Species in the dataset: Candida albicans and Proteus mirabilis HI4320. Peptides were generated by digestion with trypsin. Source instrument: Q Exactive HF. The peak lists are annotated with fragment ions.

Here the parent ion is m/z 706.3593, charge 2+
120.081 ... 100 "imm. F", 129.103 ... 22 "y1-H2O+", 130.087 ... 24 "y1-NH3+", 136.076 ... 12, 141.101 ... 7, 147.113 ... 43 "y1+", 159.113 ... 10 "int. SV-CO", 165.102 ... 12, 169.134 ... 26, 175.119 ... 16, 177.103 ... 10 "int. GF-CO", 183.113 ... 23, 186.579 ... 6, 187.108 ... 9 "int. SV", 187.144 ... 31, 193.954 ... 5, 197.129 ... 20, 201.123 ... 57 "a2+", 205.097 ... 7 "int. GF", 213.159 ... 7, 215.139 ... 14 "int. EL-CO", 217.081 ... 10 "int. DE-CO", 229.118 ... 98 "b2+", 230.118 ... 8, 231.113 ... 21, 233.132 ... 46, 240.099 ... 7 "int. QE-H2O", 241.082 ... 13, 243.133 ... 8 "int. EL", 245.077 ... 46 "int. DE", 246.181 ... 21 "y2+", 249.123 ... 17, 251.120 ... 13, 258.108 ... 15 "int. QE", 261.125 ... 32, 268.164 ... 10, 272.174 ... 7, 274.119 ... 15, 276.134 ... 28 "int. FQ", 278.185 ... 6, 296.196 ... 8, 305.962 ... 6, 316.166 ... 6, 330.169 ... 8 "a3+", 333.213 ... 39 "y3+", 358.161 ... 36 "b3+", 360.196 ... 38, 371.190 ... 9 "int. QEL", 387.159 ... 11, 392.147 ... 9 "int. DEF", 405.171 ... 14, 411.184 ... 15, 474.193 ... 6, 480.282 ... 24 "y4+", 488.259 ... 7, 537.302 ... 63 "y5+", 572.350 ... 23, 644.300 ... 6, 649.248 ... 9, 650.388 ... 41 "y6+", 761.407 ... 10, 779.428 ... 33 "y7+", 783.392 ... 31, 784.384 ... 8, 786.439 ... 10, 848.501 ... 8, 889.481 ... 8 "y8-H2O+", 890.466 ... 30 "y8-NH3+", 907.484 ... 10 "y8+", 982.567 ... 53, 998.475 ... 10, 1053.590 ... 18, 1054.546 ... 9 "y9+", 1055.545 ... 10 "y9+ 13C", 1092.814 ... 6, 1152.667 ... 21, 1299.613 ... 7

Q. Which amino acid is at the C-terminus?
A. The residue is lysine (K).

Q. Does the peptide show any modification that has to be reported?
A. No modification to report.

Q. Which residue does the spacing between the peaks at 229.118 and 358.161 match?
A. Difference 129.043, in line with glutamate (E) (residue mass 129.043).

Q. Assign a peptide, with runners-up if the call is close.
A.
* IDEFQELGFSVK: high
Likely interfering peptide: M[+15.9949]IVAPVVDVLQGR [z=2] - y1+ 175.119, b2+ 261.125, b3+ 360.196, y5+ 572.350, y9+ 982.567, y11+ 1152.667